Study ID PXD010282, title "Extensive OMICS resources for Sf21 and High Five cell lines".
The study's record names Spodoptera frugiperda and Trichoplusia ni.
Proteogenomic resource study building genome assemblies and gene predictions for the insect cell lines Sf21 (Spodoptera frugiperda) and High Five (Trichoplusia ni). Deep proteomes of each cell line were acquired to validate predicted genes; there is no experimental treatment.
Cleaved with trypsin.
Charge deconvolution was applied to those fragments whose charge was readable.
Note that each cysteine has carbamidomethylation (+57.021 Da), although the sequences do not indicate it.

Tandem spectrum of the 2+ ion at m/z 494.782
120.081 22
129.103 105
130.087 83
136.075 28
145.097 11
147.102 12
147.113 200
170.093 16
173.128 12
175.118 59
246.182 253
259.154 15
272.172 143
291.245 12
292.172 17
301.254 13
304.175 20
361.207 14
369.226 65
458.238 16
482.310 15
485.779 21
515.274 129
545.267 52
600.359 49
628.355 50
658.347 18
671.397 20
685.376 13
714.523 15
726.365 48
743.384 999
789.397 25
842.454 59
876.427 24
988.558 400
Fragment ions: y1 +K at 147.11; y2 +V at 246.18; y3 +D at 361.21; b2 +RF at 304.18; b4 +PN at 515.27; b5 +I at 628.36; b6 +D at 743.38; b7 +V at 842.45; y1-H2O at 129.10; y1-NH3 at 130.09; b6-NH3 at 726.37; a5 at 600.36; prec-H2O(2+) at 485.78; prec at 988.56; immonium F at 120.08
Best hit: RFPNIDVK (confidence 99%)
PTMs: none
Calculated monoisotopic mass: 987.5502 Da
Matched intensity: 80%
Cleavages seen: 5 of 7
Protein: Membrane-associated protein Hem (LOC113500624, A0A7E5W9A4)
Position in protein: 65-72
Organism: Trichoplusia ni
Order taken from the database: R1-F2, P3-N4